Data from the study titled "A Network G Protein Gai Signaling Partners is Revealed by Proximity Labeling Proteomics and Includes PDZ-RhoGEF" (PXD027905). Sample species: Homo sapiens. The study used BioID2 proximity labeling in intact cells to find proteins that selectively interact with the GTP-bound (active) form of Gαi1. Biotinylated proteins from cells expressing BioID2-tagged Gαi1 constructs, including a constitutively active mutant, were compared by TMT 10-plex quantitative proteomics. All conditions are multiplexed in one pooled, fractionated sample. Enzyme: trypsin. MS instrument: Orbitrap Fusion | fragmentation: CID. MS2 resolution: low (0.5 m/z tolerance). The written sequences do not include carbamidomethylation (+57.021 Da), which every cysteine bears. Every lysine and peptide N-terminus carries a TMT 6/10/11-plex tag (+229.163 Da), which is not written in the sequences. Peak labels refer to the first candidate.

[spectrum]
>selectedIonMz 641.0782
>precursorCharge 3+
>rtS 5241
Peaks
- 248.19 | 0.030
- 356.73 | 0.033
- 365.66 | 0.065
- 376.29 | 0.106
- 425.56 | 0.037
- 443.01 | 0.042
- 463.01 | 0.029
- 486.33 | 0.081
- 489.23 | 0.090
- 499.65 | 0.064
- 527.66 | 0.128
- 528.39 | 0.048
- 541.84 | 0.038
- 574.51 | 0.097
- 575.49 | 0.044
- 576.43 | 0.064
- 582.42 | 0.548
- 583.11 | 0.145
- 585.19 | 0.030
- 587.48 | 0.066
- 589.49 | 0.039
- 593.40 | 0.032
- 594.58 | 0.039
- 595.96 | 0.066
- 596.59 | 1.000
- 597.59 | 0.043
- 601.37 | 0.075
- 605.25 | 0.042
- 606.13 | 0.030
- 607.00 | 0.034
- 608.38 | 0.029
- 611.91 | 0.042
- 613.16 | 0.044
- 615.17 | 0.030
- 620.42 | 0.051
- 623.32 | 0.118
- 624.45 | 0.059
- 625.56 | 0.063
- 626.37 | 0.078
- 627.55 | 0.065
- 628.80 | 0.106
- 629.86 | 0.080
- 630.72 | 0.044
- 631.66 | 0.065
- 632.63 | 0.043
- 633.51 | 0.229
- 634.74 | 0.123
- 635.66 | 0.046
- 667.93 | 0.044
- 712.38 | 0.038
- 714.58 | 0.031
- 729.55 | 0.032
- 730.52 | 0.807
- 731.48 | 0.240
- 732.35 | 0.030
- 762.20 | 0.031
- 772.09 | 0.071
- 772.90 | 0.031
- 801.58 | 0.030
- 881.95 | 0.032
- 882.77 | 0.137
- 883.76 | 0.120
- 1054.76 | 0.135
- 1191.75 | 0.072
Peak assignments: 376.29 y_1, 463.01 y_7^2+, 489.23 y_2, 527.66 b_6^2+, 576.43 y_3, 587.48 b_1, 596.59 b_7^2+, 633.51 y_4, 667.93 y_11^2+, 730.52 y_5, 731.48 y_5 isotope, 1054.76 b_6, 1191.75 b_7
Likeliest peptide: KPISLGHPGSLK
Confidence: 0.99
Theoretical neutral mass: 1920.2129 Da
Mass error: -0.1 ppm
Explained intensity: 47%
Protein's organism: Homo sapiens